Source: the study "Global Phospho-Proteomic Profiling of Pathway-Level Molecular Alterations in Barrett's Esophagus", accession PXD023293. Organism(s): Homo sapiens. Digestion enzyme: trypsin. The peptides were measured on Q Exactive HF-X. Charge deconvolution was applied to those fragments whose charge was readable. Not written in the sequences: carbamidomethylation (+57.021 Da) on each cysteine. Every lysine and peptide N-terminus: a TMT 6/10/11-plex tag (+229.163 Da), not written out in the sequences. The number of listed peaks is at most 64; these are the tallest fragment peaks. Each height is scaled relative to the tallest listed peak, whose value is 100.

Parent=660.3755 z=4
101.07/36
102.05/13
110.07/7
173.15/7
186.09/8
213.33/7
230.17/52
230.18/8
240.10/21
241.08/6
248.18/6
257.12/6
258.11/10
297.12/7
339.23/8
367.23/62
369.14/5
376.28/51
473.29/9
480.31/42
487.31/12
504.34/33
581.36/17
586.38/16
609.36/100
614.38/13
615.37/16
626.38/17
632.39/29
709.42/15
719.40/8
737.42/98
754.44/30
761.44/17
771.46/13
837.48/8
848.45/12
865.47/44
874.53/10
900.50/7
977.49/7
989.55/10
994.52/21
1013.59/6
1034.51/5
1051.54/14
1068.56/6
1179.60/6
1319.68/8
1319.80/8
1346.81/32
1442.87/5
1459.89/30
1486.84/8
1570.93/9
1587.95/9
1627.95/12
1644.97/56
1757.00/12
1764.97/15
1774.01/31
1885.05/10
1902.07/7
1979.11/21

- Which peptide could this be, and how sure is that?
  HLEQQEGQLKDLEQQK
ID confidence: 99%

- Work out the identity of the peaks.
  101.07 is Imm-Q; 102.05 is Imm-E; 110.07 is Imm-H; 186.09 is internal GQ; 230.17 is intact tag; 240.10 is internal EQ-H2O; 257.12 is internal QQ; 258.11 is internal EQ; 339.23 is a(1); 367.23 is b(1); 376.28 is y(1); 473.29 is internal KD; 480.31 is b(2); 504.34 is y(2); 581.36 is a(3); 586.38 is internal LKD; 609.36 is b(3); 614.38 is y(3)-H2O; 615.37 is y(3)-NH3; 632.39 is y(3); 709.42 is a(4); 719.40 is b(4)-H2O; 737.42 is b(4); 761.44 is y(4); 837.48 is a(5); 848.45 is b(5)-NH3; 865.47 is b(5); 874.53 is y(5); 977.49 is b(6)-NH3; 989.55 is y(6); 994.52 is b(6); 1034.51 is b(7)-NH3; 1051.54 is b(7); 1179.60 is b(8); 1346.81 is y(7); 1442.87 is y(8)-NH3; 1459.89 is y(8); 1570.93 is y(9)-NH3; 1587.95 is y(9); 1627.95 is y(10)-NH3; 1644.97 is y(10); 1757.00 is y(11)-NH3; 1764.97 is b(11); 1774.01 is y(11); 1885.05 is y(12)-NH3; 1902.07 is y(12)

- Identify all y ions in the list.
  y1, y2, y3, y4, y5, y6, y7, y8, y9, y10, y11 and y12.